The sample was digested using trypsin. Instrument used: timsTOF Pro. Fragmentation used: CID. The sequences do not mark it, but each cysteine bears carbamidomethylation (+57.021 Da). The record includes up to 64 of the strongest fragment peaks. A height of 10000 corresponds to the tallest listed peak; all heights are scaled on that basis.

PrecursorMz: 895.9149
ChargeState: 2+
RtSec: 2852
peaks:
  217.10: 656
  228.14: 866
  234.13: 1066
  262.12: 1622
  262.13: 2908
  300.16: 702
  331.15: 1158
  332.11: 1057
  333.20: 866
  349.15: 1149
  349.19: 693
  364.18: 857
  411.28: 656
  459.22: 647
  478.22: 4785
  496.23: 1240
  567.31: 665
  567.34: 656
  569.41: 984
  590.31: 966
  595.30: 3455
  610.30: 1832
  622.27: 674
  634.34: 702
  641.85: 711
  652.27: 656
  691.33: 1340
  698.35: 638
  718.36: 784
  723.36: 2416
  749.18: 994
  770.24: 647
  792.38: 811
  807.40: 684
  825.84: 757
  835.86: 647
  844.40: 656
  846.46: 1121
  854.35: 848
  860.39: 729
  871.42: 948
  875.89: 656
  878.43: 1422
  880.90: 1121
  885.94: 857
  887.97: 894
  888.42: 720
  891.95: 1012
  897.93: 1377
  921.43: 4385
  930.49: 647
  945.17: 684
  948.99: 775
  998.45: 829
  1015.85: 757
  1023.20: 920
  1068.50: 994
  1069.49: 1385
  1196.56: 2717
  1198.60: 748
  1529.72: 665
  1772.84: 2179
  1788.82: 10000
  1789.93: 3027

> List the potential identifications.
* NFSFVQFETQEDATK 0.99

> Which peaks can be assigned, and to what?
a2: 234.13
b2: 262.12
b3-H2O: 331.15
b3: 349.15
b4-H2O: 478.22
b4: 496.23
b5: 595.30
y6: 691.33
b6: 723.36
y7: 792.38
y8: 921.43
y9: 1068.50
y10: 1196.56
y13: 1529.72